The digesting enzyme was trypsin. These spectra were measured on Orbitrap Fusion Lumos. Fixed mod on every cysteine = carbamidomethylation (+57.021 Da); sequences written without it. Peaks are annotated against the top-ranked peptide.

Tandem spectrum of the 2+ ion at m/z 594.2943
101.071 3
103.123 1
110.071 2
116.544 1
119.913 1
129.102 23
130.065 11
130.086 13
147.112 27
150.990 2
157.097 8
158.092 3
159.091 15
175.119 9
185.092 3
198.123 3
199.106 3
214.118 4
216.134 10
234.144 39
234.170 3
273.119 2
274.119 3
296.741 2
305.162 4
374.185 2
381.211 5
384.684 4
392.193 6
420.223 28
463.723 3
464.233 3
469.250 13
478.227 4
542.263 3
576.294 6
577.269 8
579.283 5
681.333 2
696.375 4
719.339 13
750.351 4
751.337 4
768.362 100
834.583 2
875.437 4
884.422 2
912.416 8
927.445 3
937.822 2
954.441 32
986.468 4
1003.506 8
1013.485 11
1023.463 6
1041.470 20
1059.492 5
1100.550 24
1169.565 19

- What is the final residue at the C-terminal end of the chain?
  K, that is, lysine.

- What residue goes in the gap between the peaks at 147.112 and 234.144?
  The gap comes to 87.032. The residue that fits is serine (S), residue mass 87.032.

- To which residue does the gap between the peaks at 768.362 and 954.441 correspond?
  A gap of 186.079 fits tryptophan (W), residue mass 186.079.

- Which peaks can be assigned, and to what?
  101.071 is Q immonium, 129.102 is y1-H2O, 130.086 is y1-NH3, 147.112 is y1, 157.097 is a2, 159.091 is W immonium, 185.092 is b2, 216.134 is y2-H2O, 234.144 is y2, 274.119 is int WS, 384.684 is b7 2+, 420.223 is y3, 469.250 is b4, 542.263 is y9-NH3 2+, 681.333 is int PQRPSD, 719.339 is y6, 750.351 is b7-H2O, 751.337 is b7-NH3, 768.362 is b7, 875.437 is y7, 954.441 is b8, 986.468 is y8-NH3, 1023.463 is b9-H2O, 1041.470 is b9, 1100.550 is y9

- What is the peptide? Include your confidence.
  {"SPQRPSDWSK": "99%"}

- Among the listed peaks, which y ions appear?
  y1, y2, y3, y6, y7 and y9.

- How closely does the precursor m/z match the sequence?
  +0.8 ppm, based on a calculated m/z of 594.2938.

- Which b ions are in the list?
  b2, b4, b7, b8 and b9.